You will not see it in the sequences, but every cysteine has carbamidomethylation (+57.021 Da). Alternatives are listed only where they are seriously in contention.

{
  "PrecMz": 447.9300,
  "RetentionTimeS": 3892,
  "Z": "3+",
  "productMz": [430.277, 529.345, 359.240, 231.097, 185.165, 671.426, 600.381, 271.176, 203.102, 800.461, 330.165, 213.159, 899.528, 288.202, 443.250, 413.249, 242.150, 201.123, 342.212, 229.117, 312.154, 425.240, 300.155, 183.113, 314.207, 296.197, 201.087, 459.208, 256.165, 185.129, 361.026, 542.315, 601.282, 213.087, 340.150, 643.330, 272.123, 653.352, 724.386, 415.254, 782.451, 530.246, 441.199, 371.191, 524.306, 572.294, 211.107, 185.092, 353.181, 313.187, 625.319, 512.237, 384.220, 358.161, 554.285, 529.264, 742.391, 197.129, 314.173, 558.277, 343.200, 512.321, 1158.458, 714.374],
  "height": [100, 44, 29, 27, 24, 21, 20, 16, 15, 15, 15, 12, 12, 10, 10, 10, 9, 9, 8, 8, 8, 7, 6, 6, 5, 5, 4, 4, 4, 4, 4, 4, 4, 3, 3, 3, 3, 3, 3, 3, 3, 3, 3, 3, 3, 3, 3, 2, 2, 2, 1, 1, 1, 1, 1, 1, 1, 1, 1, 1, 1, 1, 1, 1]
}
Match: LVTEVEAAVAALR, probability 99%
Mods: none
Molecular formula: C59H104N16O19
Calculated mass: 1340.7664 Da
Error: +1.3 ppm
Explained intensity: 89%
Cleavages seen: 9 of 12
Organism: Leishmania mexicana
Residues whose order the peaks leave open: L1-V2, E6-A7, L12-R13
Assigned peaks: int(VT-H2O) at 183.113, int(AL) at 185.129, a2 at 185.165, int(EA) at 201.087, int(VT) at 201.123, int(TE-CO) at 203.102, int(EV-H2O) at 211.107, int(TE-H2O) at 213.087, b2 at 213.159, int(EV) at 229.117, int(TE) at 231.097, int(AAV) at 242.150, int(AAL) at 256.165, y2-NH3 at 271.176, int(EAA) at 272.123, y2 at 288.202, b3-H2O at 296.197, int(VEA) at 300.155, int(VTE-H2O) at 312.154, int(AAVA) at 313.187, b3 at 314.207, int(VTE) at 330.165, int(EVE-H2O) at 340.150, y3-NH3 at 342.212, int(EVE) at 358.161, y3 at 359.240, int(VEAA) at 371.191, y4-NH3 at 413.249, a4 at 415.254, b4-H2O at 425.240, y4 at 430.277, b4 at 443.250, int(TEVE) at 459.208, y5-NH3 at 512.321, b5-H2O at 524.306, y5 at 529.345, b5 at 542.315, y6 at 600.381, b6-H2O at 653.352, b7-H2O at 724.386, b7 at 742.391, y8-H2O at 782.451, y8 at 800.461, y9 at 899.528

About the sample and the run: The analysed material came from Leishmania mexicana MHOM/GT/2001/U1103. Experimental condition: strain: MHOM/GT/2001/U1103 Cas9 T7; material: flagellar skeletons (axonemes) of promastigotes; genotype: parental (Cas9 T7); extract: detergent- and salt-insoluble flagellar skeleton fraction. Protease: trypsin. Fragmentation: HCD; instrument: Q Exactive.